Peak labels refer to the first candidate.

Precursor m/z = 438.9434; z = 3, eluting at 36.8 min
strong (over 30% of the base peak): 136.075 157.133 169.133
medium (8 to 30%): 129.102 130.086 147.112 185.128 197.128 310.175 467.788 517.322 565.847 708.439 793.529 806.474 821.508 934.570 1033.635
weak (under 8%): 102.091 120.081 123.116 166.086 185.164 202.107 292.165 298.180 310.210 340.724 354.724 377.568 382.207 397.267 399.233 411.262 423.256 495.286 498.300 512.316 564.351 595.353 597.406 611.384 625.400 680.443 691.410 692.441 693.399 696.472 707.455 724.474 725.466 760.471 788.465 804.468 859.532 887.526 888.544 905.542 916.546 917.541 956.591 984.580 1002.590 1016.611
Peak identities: a2 (157.133), int(PV-CO) (169.133), Y immonium (136.075), y7 (934.570), y1-NH3 (130.086), y1 (147.112), y1-H2O (129.102), int(PV) (197.128), y2 (310.175), b2 (185.128), y8++ (517.322), y7++ (467.788), y8 (1033.635), y9++ (565.847), int(PVLERL) (708.439), y9+++ (377.568), y7-NH3 (917.541), int(PVLER) (595.353), y5 (692.441), int(LERL) (512.316), int(LER) (399.233), y2-H2O (292.165), y3 (423.256), int(VLER) (498.300), y8-NH3 (1016.611), int(LPV) (310.210)
Plausible peptides:
1) ALPVLERLIYK (99%)
Modified residues: none
Formula: C63H107N15O15
Calculated monoisotopic mass: 1313.8071 Da
Share of listed intensity explained: 77%
Bond coverage: 7 of 10
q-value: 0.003
Source protein: Probable ATP-dependent RNA helicase DDX27 (DDX27, Q96GQ7)
Residues: 242-252
Taxon: Homo sapiens
Precursor neutral mass: 1313.808 Da

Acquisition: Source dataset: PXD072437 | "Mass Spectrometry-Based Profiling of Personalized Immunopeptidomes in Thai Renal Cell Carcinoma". Taxonomy: Homo sapiens. Immunopeptidomes of renal cell carcinoma tumours from 13 patients were profiled to find tumour-specific HLA class I ligands and neoantigens. Patient exome sequencing gave personalised protein databases. Peptides were identified by database search and de novo sequencing, and each tumour's peptides were fractionated and run as a fraction series. Experimental condition: material: kidney tumour tissue; clinical group: renal cell carcinoma; extract: HLA class I immunopeptides (W6/32 immunoprecipitation); fraction: 8. Note that the peptides were measured with no protease digestion. The measurements were made on Q Exactive HF.